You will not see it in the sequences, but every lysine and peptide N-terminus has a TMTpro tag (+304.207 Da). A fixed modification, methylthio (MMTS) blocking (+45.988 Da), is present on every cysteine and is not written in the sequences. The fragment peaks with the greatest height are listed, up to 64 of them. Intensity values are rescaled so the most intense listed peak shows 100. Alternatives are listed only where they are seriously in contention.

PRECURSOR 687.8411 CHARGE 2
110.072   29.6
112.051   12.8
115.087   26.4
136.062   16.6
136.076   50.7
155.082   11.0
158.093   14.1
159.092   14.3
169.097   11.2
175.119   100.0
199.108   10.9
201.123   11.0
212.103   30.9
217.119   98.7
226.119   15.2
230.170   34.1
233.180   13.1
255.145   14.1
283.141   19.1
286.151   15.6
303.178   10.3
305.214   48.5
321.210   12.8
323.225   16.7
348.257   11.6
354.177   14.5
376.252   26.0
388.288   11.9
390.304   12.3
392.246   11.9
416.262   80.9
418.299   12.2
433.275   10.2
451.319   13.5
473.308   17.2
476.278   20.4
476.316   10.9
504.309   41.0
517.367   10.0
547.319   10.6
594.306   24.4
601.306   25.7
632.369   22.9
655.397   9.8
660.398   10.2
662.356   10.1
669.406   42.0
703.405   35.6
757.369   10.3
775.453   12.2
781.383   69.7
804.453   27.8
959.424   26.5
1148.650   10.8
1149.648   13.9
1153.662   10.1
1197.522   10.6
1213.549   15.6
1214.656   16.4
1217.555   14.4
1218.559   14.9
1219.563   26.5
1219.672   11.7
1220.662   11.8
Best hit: SSDYSDLQR (secure)
Mods: only the fixed ones | Theoretical neutral mass: 1373.6748 Da | Error: -5.2 ppm | Cleavages seen: 6 of 8 | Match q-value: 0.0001 | From protein: Vasodilator-stimulated phosphoprotein (VASP, P50552) | Residues: 338-346 | Taxon: Homo sapiens | Neutral mass: 1373.668 Da | Order not fixed by the main ion series: S2-D3, S5-D6
Interpreted peaks:
110.072   29.6 unknown
112.051   12.8 unknown
115.087   26.4 unknown
136.062   16.6 unknown
136.076   50.7 Y immonium
155.082   11.0 unknown
158.093   14.1 y1-NH3
159.092   14.3 unknown
169.097   11.2 unknown
175.119   100.0 y1
199.108   10.9 unknown
201.123   11.0 unknown
212.103   30.9 unknown
217.119   98.7 unknown
226.119   15.2 unknown
230.170   34.1 unknown
233.180   13.1 unknown
255.145   14.1 unknown
283.141   19.1 unknown
286.151   15.6 y2-NH3
303.178   10.3 y2
305.214   48.5 tag ion
321.210   12.8 unknown
323.225   16.7 unknown
348.257   11.6 unknown
354.177   14.5 unknown
376.252   26.0 unknown
388.288   11.9 unknown
390.304   12.3 unknown
392.246   11.9 b1
416.262   80.9 y3
418.299   12.2 unknown
433.275   10.2 unknown
451.319   13.5 unknown
473.308   17.2 unknown
476.278   20.4 unknown
476.316   10.9 unknown
504.309   41.0 unknown
517.367   10.0 unknown
547.319   10.6 unknown
594.306   24.4 b3
601.306   25.7 unknown
632.369   22.9 unknown
655.397   9.8 unknown
660.398   10.2 unknown
662.356   10.1 unknown
669.406   42.0 unknown
703.405   35.6 unknown
757.369   10.3 b4
775.453   12.2 unknown
781.383   69.7 y6
804.453   27.8 unknown
959.424   26.5 b6
1148.650   10.8 unknown
1149.648   13.9 unknown
1153.662   10.1 unknown
1197.522   10.6 unknown
1213.549   15.6 unknown
1214.656   16.4 unknown
1217.555   14.4 unknown
1218.559   14.9 unknown
1219.563   26.5 unknown
1219.672   11.7 unknown
1220.662   11.8 unknown

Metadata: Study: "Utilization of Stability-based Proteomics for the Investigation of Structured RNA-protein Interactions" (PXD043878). Sample species: Homo sapiens. Sample details: strain: LNCaP; material: nuclear lysate. Proteolytic enzyme: trypsin. MS instrument: Orbitrap Exploris 480 | fragmentation: HCD.